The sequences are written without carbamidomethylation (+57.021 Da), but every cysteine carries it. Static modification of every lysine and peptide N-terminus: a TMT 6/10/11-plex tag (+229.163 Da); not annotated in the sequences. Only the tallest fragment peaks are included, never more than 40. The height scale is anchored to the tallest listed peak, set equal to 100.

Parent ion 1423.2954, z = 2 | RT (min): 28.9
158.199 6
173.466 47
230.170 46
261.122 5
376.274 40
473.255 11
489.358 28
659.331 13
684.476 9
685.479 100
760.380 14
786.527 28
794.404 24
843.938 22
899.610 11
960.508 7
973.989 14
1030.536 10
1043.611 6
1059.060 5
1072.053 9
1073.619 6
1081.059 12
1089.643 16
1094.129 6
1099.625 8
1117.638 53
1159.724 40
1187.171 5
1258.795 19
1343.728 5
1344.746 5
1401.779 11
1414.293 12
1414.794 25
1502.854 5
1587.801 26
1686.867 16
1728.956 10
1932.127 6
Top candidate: NEWTKPEEDVPYLTPVLK
Confidence: 99%
PTMs: only the fixed ones | Elemental formula: C124[13C]12H212N25[15N]3O37 | Theoretical neutral mass: 2844.5882 Da | Error: -4.2 ppm | Cleavages seen: 12 of 17 | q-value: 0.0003 | Organism: Chaetomium thermophilum | Observed mass: 2844.576 Da
Ion assignments: 230.170 (intact tag), 261.122 (int(PY)), 376.274 (y1), 473.255 (b2), 489.358 (y2), 659.331 (b3), 685.479 (y4), 760.380 (b4), 786.527 (y5), 794.404 (b9^2), 843.938 (b10^2), 899.610 (y6), 973.989 (b12^2), 1030.536 (b13^2), 1043.611 (y14^2), 1072.053 (b14-H2O^2), 1081.059 (b14^2), 1089.643 (a5), 1094.129 (y15^2), 1099.625 (b5-H2O), 1117.638 (b5), 1159.724 (y8), 1187.171 (y16^2), 1258.795 (y9), 1343.728 (b7), 1414.293 (p-H2O^2), 1414.794 (p-NH3^2), 1502.854 (y11), 1587.801 (b9), 1686.867 (b10), 1728.956 (y13)

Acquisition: The sample material stems from Thermochaetoides thermophila. Sample details: strain: CGMCC 3.17990; material: mycelium; medium: CCM medium; time: 3 days growth; temperature: 30, 50 and 55 °C mixed in one TMT set; fraction: 1. The digesting enzyme was trypsin. Tandem mass spectra were obtained on Q Exactive Plus by means of HCD fragmentation.